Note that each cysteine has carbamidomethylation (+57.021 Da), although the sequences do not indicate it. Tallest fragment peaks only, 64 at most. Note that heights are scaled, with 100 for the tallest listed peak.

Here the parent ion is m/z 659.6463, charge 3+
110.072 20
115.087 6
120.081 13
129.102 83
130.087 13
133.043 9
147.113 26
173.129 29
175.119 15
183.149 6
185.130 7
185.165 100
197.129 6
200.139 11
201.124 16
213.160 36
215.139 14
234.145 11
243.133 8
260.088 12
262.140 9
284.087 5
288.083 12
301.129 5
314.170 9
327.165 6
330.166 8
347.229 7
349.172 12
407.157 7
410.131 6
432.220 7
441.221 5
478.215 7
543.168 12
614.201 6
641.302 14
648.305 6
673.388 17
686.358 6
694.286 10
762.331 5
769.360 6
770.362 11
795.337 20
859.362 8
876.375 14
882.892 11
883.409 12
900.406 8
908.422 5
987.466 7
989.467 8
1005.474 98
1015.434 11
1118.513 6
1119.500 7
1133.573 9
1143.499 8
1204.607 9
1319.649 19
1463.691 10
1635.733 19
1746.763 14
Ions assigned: 185.165 a2+, 1005.474 y9+, 129.102 y1-H2O+, 213.160 b2+, 147.113 y1+, 795.337 y7+, 1635.733 y16+, 1746.763 y17-H2O+, 215.139 int(IT), 130.087 y1-NH3+, 349.172 y3+, 260.088 int(GDS), 200.139 int(AK), 882.892 y17++, 694.286 y6+, 1463.691 y14+, 262.140 y2+, 1204.607 y11+, 1133.573 y10+, 243.133 int(LE), 478.215 y4+, 987.466 y9-H2O+, 197.129 int(IT-H2O), 908.422 y8+
Suggested sequence: VLEGDSGDAKPITSEESDK
Estimated confidence: secure
Chemical formula: C81H133N21O36
Cleavages seen: 13 of 18
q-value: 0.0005
Protein's organism: Spodoptera frugiperda
Residues whose order the peaks leave open: V1-L2, G4-D5, S6-D8, S14-E15

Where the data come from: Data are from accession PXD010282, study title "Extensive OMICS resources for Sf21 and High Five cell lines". The study's record names Spodoptera frugiperda and Trichoplusia ni. The sample: strain: Sf21; material: cells; extract: tryptic peptides, high pH reversed-phase prefractionated; method: MaxQuant Andromeda peak list, HCD FTMS. The protease used was trypsin. The software merged each recognised isotope cluster into one peak at charge 1.